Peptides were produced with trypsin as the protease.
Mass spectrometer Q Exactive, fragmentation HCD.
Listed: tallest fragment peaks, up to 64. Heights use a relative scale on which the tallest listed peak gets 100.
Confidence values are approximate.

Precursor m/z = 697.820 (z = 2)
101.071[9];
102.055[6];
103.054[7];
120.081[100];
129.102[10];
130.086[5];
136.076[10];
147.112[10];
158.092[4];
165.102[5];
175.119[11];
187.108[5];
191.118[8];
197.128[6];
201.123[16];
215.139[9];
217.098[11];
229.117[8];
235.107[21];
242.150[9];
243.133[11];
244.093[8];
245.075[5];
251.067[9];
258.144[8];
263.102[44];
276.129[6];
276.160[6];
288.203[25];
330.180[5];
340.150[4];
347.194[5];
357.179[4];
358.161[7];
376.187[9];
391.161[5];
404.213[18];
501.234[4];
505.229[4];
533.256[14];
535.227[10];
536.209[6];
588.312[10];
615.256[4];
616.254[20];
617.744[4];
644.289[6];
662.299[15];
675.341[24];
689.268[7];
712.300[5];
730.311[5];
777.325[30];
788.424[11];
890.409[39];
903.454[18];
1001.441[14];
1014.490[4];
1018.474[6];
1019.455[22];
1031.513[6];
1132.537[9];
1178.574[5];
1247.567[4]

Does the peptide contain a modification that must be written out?
Yes, specifically deamidation on Q4.

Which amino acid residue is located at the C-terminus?
Lysine, i.e. K.

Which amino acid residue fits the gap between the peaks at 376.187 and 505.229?
The residue matching the gap of 129.042 is glutamine (Q) with deamidation, residue mass 129.043.

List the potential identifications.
{"FDIQ[+0.9840]LDEEGAEK": "high"}

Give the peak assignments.
m/z 102.055: Imm-E
m/z 120.081: Imm-F
m/z 129.102: y1-18
m/z 130.086: y1-17
m/z 147.112: y1
m/z 201.123: int. DI-28
m/z 215.139: int. IQ[+0.9840]-28
m/z 229.117: int. DI
m/z 235.107: a2
m/z 243.133: int. IQ[+0.9840]
m/z 245.075: int. DE
m/z 258.144: y2-18
m/z 263.102: b2
m/z 347.194: y3
m/z 358.161: int. DIQ[+0.9840]
m/z 376.187: b3
m/z 404.213: y4
m/z 505.229: b4
m/z 533.256: y5
m/z 644.289: y6-18
m/z 662.299: y6
m/z 777.325: y7
m/z 890.409: y8
m/z 1001.441: y9-18
m/z 1019.455: y9
m/z 1132.537: y10
m/z 1247.567: y11